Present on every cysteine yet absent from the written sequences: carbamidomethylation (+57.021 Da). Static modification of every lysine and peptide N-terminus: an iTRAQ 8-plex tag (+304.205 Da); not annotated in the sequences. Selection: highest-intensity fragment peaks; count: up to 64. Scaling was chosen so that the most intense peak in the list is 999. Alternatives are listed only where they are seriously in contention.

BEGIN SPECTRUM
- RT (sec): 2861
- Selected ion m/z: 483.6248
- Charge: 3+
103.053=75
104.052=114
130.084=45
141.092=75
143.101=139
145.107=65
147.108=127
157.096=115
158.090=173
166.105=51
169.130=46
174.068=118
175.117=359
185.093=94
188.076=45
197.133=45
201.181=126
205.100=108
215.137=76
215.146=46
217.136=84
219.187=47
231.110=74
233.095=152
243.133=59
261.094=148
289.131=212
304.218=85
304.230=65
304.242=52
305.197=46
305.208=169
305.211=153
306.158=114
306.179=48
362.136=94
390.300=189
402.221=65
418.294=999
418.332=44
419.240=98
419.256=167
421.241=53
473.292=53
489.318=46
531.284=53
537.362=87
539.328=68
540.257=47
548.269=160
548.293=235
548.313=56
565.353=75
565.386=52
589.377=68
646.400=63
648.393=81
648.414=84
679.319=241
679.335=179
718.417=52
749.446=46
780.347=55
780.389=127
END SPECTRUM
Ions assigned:
m/z 175.117: y1
m/z 589.377: y5
m/z 718.417: y6
m/z 418.294: b1
m/z 158.090: y1-17
m/z 390.300: a1
m/z 305.211: cleaved tag
Possible peptides:
#1 IAELESLTLR | probable
Mods: only the fixed ones
Formula: C57[13C]7H113N16[15N]O20
Precursor mass error: -1.9 ppm
Backbone bonds with an ion: 4 of 9
Protein match: ELKS/RAB6-interacting/CAST family member 2 (ERC2, A0ABI7ZEP8)
Location: 759-768
Species: Felis catus
Residues the ladder does not order: A2-L4, S6-L9

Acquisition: The specimen is from Felis catus. Sample conditions: time: 7 days post-infection. Protein cleavage by trypsin. Analysis was carried out on TripleTOF 5600.